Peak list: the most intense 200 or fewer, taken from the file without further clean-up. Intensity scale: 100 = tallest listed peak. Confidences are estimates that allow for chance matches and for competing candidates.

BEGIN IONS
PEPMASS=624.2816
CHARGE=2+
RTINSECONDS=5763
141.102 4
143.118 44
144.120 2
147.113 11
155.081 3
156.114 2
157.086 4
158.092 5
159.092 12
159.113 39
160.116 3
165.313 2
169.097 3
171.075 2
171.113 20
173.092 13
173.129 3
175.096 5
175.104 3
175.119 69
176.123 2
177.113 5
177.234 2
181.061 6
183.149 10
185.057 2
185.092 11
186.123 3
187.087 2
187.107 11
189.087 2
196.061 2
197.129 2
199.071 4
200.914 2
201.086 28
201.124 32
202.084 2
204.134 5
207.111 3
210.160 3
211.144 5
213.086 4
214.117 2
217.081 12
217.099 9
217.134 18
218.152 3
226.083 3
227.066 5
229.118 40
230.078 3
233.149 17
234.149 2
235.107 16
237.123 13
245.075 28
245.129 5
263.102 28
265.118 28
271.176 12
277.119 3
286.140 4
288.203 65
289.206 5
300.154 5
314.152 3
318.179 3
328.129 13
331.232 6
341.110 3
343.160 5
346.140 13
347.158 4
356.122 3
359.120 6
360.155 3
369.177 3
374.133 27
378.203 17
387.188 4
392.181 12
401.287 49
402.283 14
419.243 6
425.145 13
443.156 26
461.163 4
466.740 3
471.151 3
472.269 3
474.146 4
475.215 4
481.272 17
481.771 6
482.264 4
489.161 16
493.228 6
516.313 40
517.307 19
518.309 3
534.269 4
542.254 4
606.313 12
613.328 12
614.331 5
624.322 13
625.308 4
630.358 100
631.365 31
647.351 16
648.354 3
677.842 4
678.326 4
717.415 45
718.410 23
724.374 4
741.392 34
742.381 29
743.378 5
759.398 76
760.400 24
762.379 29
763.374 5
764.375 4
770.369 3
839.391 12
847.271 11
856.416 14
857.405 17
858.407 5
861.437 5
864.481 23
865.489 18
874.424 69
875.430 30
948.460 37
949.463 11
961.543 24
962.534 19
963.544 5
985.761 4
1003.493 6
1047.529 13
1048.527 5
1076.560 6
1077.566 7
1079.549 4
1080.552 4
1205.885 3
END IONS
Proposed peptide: (pyro)-QDFDENDILR
Match probability: 0.99
Elemental formula: C53H78N14O21; Theoretical neutral mass: 1246.5466 Da; Measured neutral mass: 1246.549 Da; Order taken from the database: Q1-D2
Interpreted peaks:
  158.092 y1-NH3
  175.119 y1
  176.123 y1 M+1
  199.071 a2
  201.124 internal-DI-CO
  217.081 internal-DE-CO
  227.066 b2
  229.118 internal-DI
  230.078 internal-ND
  235.107 internal-DF-CO
  245.075 internal-DE
  263.102 internal-DF
  271.176 y2-NH3
  288.203 y2
  289.206 y2 M+1
  341.110 internal-DEN-H2O
  343.160 internal-NDI
  346.140 a3
  356.122 b3-H2O
  359.120 internal-DEN
  374.133 b3
  401.287 y3
  461.163 a4
  471.151 b4-H2O
  474.146 internal-DEND
  489.161 b4
  516.313 y4
  613.328 y5-NH3
  614.331 y5-NH3 M+1
  630.358 y5
  631.365 y5 M+1
  741.392 y6-H2O
  759.398 y6
  760.400 y6 M+1
  847.271 b7
  856.416 y7-H2O
  857.405 y7-NH3
  858.407 y7-NH3 M+1
  874.424 y7
  875.430 y7 M+1
Likely interfering peptide: GIDPFSLDALAK, 2+, precursor 623.84. Ions: y1 147.113, b2 171.113, y2 218.152, b3 286.140, y3 331.232, y7 717.415, y8 864.481, y10 1076.560

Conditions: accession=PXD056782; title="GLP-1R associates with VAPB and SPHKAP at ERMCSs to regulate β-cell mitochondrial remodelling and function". The material is from Rattus norvegicus. The sample: material: beta cell line (insulinoma cells); extract: anti-FLAG co-immunoprecipitate, on-bead tryptic digest. Enzyme: trypsin. The spectra come from Q Exactive, and fragmentation was by HCD.